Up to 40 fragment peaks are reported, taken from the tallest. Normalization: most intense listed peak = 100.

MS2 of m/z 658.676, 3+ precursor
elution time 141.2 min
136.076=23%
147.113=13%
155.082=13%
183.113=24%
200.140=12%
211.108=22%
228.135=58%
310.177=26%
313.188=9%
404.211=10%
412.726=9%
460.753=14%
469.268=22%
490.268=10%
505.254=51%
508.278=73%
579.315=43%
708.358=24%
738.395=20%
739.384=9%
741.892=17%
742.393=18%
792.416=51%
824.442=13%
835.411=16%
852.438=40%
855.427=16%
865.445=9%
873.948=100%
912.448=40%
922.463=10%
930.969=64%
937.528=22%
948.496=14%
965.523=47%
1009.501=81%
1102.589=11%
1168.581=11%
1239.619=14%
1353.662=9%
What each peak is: 147.113 -> y1+ +K; 310.177 -> y2+ +Y; 508.278 -> y4+ +PT; 579.315 -> y5+ +A; 708.358 -> y6+ +E; 855.427 -> y7+ +F; 912.448 -> y8+ +G; 1009.501 -> y9+ +P; 505.254 -> y9++; 741.892 -> y13++; 792.416 -> y14++ +T; 873.948 -> y15++ +Y; 930.969 -> y16++ +N; 228.135 -> b2+ +IN; 852.438 -> b7+; 965.523 -> b8+ +L; 490.268 -> y4-H2O+; 922.463 -> y16-NH3++; 211.108 -> b2-NH3+; 835.411 -> b7-NH3+; 948.496 -> b8-NH3+; 200.140 -> a2+; 824.442 -> a7+; 937.528 -> a8+; 155.082 -> int(PG); 136.076 -> immonium Y; 742.393 -> y13++ isotope
Plausible peptides:
1. INYTGRFLPGFEAPTYK, probability 99%
Modified residues: none | Elemental formula: C94H136N22O25 | Bonds covered: 13 of 16 | Observed mass: 1973.006 Da | Stretches of unproven order: G5-F7, P14-T15

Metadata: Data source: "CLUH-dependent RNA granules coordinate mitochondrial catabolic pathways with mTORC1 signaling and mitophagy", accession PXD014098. Organism(s): Mus musculus. Conditions of this sample: material: primary hepatocytes; genotype: liver-specific Cluh knockout. Proteolysis: trypsin. Spectra were recorded on Q Exactive using HCD fragmentation.